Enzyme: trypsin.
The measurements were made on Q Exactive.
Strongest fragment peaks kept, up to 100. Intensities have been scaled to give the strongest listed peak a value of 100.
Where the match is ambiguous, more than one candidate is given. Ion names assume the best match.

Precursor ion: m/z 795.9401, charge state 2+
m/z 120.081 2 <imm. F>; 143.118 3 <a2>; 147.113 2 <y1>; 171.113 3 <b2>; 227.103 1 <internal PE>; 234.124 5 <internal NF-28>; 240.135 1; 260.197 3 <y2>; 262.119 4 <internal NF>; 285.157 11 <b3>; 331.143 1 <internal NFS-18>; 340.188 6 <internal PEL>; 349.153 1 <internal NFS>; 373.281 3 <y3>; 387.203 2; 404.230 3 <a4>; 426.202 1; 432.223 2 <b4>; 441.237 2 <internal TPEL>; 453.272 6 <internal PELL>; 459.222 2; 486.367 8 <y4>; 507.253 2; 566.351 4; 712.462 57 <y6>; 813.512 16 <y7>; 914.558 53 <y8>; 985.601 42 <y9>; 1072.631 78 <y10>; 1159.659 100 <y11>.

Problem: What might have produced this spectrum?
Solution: GLNFSSATTPELLLK, confident

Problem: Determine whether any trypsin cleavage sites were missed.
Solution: It has none.